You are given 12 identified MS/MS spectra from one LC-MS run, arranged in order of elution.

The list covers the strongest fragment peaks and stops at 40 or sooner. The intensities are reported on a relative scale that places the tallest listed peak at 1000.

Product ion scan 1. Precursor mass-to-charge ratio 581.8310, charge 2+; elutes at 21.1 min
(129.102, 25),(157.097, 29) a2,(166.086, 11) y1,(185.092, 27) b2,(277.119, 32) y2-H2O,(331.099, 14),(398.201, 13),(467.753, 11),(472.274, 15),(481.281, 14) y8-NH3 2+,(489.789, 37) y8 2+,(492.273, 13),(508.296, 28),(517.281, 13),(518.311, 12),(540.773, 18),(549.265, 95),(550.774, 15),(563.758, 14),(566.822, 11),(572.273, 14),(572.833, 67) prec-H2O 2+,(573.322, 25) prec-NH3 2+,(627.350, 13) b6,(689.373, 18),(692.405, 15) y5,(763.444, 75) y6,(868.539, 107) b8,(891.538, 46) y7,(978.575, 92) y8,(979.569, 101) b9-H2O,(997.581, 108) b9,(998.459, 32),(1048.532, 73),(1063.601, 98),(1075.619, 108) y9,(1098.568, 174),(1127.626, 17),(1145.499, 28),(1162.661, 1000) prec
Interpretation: SPSKARLKEF, probability 99%

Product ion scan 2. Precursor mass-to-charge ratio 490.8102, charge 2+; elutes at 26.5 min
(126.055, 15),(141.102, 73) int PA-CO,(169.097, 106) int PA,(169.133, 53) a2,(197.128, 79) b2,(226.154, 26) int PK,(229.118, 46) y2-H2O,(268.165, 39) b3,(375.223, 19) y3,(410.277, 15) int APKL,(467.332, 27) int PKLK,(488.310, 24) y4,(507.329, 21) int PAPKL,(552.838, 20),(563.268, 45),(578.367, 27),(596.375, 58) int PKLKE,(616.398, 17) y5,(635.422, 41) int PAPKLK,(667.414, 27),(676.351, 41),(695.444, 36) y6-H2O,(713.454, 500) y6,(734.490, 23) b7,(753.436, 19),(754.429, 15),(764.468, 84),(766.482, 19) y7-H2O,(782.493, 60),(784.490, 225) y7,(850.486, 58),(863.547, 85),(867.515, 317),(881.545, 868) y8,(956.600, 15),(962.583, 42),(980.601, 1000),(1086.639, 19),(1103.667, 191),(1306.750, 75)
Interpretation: VPAPKLKEV, probability 99%

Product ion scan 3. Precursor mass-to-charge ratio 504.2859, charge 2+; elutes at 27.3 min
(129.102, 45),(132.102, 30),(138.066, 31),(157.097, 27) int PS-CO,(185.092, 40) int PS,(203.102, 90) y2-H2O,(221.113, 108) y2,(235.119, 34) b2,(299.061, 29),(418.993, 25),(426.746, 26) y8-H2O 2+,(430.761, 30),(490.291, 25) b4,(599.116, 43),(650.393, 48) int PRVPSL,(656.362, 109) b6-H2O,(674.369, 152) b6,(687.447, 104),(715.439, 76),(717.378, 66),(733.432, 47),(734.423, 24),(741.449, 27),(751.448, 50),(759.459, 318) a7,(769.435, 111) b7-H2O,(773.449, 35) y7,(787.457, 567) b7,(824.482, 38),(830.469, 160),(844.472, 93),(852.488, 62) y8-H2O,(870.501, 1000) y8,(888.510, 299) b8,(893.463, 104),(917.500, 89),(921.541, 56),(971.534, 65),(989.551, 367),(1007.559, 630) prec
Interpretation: HPRVPSLTT, probability 99%

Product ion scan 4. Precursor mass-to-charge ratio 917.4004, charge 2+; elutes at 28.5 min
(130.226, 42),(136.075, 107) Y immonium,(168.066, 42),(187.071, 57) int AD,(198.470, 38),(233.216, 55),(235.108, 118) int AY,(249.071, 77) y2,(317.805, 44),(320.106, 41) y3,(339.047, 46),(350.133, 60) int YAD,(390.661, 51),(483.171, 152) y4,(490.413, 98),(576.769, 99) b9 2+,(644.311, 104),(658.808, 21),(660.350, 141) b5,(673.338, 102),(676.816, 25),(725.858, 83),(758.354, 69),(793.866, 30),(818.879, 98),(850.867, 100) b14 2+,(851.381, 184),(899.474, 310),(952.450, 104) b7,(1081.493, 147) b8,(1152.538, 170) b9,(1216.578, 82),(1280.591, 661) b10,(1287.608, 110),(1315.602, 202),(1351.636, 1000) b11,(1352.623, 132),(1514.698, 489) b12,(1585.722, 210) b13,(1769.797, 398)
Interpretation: KRM[Oxidation]VEYEEAQAYADD, probability 99%

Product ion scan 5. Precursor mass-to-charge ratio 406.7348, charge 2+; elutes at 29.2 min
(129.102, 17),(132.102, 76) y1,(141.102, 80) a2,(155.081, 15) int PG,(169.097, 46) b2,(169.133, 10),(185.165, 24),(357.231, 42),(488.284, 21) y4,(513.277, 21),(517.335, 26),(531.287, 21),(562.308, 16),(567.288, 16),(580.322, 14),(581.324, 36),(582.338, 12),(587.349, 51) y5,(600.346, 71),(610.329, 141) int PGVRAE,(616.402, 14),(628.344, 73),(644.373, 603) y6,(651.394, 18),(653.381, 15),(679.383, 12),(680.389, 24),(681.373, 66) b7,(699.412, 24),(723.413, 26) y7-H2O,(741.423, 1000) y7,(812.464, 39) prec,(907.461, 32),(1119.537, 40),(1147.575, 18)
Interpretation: APGVRAEL, probability 98%

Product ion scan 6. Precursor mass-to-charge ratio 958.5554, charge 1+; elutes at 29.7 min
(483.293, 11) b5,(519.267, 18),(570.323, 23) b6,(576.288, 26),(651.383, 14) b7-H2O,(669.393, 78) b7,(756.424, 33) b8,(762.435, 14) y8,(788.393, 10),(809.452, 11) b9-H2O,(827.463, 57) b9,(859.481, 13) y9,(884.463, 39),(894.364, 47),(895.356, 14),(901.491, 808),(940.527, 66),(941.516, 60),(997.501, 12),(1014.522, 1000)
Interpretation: VPKSASVSAL, probability 90%

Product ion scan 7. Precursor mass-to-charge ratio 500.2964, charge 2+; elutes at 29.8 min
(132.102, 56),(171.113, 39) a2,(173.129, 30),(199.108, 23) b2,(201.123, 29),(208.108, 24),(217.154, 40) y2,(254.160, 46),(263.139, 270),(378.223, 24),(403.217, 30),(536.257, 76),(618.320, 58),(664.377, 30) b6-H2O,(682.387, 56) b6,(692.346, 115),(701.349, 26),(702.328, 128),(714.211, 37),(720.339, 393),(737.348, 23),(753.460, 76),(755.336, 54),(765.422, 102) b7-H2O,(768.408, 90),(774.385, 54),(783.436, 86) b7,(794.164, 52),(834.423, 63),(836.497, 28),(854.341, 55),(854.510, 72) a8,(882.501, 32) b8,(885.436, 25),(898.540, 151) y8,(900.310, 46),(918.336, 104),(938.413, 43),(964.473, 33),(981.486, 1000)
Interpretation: TPQNKITVV, probability 99%

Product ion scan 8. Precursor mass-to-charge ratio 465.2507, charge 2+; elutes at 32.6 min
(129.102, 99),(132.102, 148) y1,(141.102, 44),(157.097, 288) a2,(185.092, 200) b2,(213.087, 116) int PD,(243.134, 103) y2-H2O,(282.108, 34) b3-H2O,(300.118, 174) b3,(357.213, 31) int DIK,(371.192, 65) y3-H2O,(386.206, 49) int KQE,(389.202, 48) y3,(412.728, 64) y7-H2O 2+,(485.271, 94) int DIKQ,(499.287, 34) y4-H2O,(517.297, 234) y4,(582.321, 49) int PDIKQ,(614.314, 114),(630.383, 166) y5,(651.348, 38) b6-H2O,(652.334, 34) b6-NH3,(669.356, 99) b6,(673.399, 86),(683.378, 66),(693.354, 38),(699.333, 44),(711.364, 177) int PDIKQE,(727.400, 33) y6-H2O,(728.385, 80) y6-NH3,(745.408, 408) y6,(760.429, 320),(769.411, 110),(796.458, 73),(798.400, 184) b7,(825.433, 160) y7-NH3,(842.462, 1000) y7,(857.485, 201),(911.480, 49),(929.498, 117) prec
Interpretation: SPDIKQEL, probability 99%

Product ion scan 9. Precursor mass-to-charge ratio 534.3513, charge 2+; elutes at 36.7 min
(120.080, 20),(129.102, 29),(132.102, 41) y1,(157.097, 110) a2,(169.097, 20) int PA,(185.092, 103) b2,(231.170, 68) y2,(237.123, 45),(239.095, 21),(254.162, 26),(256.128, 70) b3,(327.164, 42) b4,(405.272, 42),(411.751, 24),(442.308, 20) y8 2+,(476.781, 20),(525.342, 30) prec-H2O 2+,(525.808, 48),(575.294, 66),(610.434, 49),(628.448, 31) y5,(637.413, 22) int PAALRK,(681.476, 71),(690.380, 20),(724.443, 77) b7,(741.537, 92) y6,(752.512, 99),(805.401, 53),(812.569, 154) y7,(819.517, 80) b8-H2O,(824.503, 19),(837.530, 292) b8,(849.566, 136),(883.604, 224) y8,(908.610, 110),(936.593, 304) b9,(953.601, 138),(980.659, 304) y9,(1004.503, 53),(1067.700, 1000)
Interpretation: SPAALRKLVI, probability 99%

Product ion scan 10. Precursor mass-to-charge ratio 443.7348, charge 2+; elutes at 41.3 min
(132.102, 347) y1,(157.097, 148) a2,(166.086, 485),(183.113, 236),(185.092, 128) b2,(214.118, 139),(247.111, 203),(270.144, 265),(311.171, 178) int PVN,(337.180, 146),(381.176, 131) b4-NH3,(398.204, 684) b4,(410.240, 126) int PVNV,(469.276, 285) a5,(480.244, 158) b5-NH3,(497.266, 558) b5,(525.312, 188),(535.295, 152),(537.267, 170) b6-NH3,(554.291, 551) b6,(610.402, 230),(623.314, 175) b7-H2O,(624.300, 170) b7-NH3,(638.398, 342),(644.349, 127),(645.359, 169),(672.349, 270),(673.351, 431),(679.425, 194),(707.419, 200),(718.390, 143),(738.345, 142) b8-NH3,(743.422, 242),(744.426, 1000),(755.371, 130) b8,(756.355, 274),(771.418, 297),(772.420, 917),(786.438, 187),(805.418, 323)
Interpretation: SPVNVGSNL, probability 99%

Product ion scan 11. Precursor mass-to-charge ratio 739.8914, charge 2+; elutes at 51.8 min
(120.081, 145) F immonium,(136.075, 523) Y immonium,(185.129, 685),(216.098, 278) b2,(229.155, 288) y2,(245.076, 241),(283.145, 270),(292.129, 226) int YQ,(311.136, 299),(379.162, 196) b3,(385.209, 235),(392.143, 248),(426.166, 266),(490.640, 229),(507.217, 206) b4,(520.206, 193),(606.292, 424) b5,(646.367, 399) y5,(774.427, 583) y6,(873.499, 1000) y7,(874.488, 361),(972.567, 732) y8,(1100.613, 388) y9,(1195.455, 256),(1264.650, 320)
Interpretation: NTYQVVQFNRLP, probability 99%

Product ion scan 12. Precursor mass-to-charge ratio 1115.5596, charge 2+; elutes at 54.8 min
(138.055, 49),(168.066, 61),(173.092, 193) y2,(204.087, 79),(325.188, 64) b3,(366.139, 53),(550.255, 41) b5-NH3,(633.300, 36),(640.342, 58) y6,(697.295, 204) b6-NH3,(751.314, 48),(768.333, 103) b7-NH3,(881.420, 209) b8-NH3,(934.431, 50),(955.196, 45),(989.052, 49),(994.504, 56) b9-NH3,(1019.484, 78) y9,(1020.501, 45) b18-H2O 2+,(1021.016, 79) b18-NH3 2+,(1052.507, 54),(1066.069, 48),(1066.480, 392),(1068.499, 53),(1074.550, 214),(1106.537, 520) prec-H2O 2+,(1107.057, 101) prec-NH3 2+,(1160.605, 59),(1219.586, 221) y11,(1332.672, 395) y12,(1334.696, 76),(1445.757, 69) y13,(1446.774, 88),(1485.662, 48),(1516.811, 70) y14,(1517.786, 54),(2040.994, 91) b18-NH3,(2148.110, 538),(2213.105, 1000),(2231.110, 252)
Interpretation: QPVQNM[Oxidation]AILLSYSERDPVPG, probability 90%

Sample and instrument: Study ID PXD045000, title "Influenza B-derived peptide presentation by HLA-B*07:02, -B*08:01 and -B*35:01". In terms of species, the sample is from Homo sapiens. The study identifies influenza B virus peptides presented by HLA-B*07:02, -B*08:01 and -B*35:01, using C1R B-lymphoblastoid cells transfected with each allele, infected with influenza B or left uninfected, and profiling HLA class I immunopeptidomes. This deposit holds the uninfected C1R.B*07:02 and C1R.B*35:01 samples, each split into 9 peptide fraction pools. Experimental condition: strain: C1R.B*07:02; material: B-lymphoblastoid cells; genotype: transfected with HLA-B*07:02; treatment: uninfected; extract: HLA class I peptides immunopurified with W6/32 antibody; fraction: pool 2. Was there a digestion step? No, the peptides were measured without protease treatment. Mass spectrometer: Q Exactive.